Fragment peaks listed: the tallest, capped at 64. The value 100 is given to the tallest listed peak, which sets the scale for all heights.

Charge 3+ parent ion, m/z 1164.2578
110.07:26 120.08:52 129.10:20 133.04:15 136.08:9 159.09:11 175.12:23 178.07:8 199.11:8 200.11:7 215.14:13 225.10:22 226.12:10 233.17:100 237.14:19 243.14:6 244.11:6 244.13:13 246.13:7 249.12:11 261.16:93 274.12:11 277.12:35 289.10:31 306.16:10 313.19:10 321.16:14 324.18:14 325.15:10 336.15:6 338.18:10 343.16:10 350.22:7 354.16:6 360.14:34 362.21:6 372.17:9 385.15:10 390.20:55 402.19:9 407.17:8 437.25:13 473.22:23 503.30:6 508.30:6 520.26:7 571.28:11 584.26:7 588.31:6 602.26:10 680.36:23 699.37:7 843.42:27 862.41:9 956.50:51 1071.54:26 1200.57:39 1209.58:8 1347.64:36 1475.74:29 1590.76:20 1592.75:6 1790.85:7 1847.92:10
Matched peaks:
* 175.12 = y1 +R
* 338.18 = y2 +Y
* 437.25 = y3 +V
* 680.36 = y5 +GW
* 843.42 = y6 +Y
* 956.50 = y7 +I
* 1071.54 = y8 +D
* 1200.57 = y9 +E
* 1347.64 = y10 +F
* 1475.74 = y11 +K
* 1590.76 = y12 +D
* 1847.92 = y15 +GSI
* 261.16 = b2 +LF
* 390.20 = b3 +E
* 862.41 = b7
* 321.16 = y2-NH3
* 233.17 = a2
* 362.21 = a3
* 199.11 = int(PT)
* 200.11 = int(QA)
* 215.14 = int(EL-CO)
* 225.10 = int(HS)
* 237.14 = int(VH)
* 243.14 = int(EL)
* 244.11 = int(GW)
* 244.13 = int(DK)
* 249.12 = int(FE-CO)
* 274.12 = int(LC(+57.02))
* 277.12 = int(FE)
* 289.10 = int(C(+57.02)Q)
* 313.19 = int(QAI)
* 343.16 = int(PTGS)
* 350.22 = int(IVH)
* 354.16 = int(HSF-H2O)
* 360.14 = int(C(+57.02)QA)
* 372.17 = int(HSF)
* 402.19 = int(LC(+57.02)Q)
* 407.17 = int(YGW)
* 473.22 = int(LC(+57.02)QA)
* 520.26 = int(IYGW)
* 110.07 = imm(H)
* 120.08 = imm(F)
* 133.04 = imm(C(cam))
* 136.08 = imm(Y)
* 159.09 = imm(W)
Interpretation: LFELC(+57.02)QAIVHSFPTGSIDKFEDIYGWVYR, confident, 99%
PTMs: carbamidomethylation on C5
Matched intensity: 85%

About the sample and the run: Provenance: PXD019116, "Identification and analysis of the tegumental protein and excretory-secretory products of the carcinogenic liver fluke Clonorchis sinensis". The study covers Rattus norvegicus and Clonorchis sinensis. Sample conditions: time: adult stage. Protease for the digest: trypsin. The measurements were made on LTQ Orbitrap Elite.